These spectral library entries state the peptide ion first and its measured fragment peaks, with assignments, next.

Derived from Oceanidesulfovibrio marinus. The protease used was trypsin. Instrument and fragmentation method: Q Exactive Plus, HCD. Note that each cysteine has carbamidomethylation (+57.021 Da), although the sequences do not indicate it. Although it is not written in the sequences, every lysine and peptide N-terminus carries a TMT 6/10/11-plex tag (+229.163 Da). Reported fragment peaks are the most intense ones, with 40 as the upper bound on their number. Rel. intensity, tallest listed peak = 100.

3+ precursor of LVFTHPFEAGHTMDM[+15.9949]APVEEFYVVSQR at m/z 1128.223
110.071 25 imm. H
175.119 26 y1
230.170 29 whole tag
303.176 16 y2
343.253 33 b1
376.276 16
390.208 46 y3
442.322 34 b2
489.277 27 y4
498.293 20
589.390 20 b3
600.832 19 b8^2
664.863 28 b10^2
690.437 32 b4
719.395 44
733.392 53 b11^2
738.023 16
761.909 22
774.910 37 b12-H2O^2
783.915 36 b12^2
827.496 61 b5
891.459 19
898.468 22
906.951 66 b14^2
948.469 28
980.464 21 b15^2
980.970 34 b15^2 iso1
983.989 35
1015.987 34 b16^2
1100.886 17
1101.218 39
1106.534 27
1106.884 74 precursor-CH4SO^3
1122.214 37 precursor-H2O^3
1200.661 17 b8
1279.083 25
1294.126 19
1328.720 16 b10
1352.683 100 y11
1423.721 29 y12
Match confidence: 0.98

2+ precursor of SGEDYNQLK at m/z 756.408
173.149 6
175.118 5
175.156 9
189.096 12
189.107 10
189.221 8
189.232 6
220.614 12
230.170 100 whole tag
248.180 6
289.206 6 a1
317.201 23 b1
374.223 7 b2
376.275 75 y1
475.271 6 a3
489.359 25 y2
503.265 21 b3
617.417 13 y3
618.293 86 b4
724.359 9
724.871 19
731.462 12 y4
747.403 34 precursor-H2O^2
747.899 59 precursor-NH3^2
781.355 9 b5
894.524 55 y5
895.406 10 b6
1009.551 11 y6
1023.457 19 b7
1108.549 5 a8
1136.542 19 b8
1154.549 6
1195.617 10 y8
1282.646 18
1336.664 6
1337.667 6
1338.656 7
1353.685 37
1354.685 53
1355.685 54
Match confidence: 0.99

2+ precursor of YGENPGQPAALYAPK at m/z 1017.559
113.057 5
113.063 4
113.114 5
113.119 4
175.119 11
230.170 22 whole tag
240.134 5 int. PAA
283.139 4 int. PGQ
376.275 8 y1
393.234 10 b1
450.254 3 b2
452.250 5
472.325 4
473.328 100 y2
544.365 28 y3
579.297 17 b3
587.319 3 int. PAALYA
615.313 5
665.344 4 a4
671.391 3 y11^2
693.340 35 b4
707.428 14 y4
820.514 8 y5
847.415 5 b6
864.442 4
891.553 4 y6
947.480 8 a7
975.473 44 b7
1008.553 5 precursor-H2O^2
1009.046 13 precursor-NH3^2
1059.640 32 y8
1143.561 5 b9
1214.600 7 b10
1327.685 8 b11
1341.771 12 y11
1455.816 4 y12
1490.749 10 b12
1561.786 16 b13
1875.985 4
1876.988 5
Match confidence: 0.99